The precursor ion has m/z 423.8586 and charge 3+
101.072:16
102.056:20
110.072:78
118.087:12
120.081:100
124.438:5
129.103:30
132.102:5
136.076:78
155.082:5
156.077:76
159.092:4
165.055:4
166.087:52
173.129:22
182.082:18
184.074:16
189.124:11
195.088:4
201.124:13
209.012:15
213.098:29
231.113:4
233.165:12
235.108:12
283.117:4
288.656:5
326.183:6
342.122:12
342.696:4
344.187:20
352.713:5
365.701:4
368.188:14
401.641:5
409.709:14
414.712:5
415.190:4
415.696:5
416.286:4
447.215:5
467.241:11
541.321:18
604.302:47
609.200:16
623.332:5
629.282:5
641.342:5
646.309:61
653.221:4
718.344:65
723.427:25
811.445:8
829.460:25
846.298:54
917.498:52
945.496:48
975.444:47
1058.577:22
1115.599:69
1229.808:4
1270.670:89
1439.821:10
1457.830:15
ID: RYFHNQEEF [0.98]
Formula: C58H76N16O17
Mass error: -2.7 ppm
Intensity explained: 35%
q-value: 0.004
Protein match: HLA class II histocompatibility antigen, DR beta 3 chain (HLA-DRB3, P79483)
Protein positions: 58-66
Organism: Homo sapiens
Observed mass: 1268.554 Da
Order not fixed by the main ion series: R1-F3, Q6-E7
Ions assigned:
mz,ion
120.081,immonium F
136.076,immonium Y
110.072,immonium H
718.344,b5
166.087,y1
975.444,b7
604.302,b4
102.056,immonium E
101.072,immonium Q
467.241,b3
415.190,b6-NH3++

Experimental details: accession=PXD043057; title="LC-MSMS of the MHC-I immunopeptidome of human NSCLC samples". Sample origin: Homo sapiens. Conditions of this sample: material: lung tumor tissue; clinical group: non-small cell lung carcinoma; extract: MHC class I immunoprecipitation (W6/32), eluted peptides. The peptides under study were measured in the absence of a protease digestion step. Spectra from orbitrap.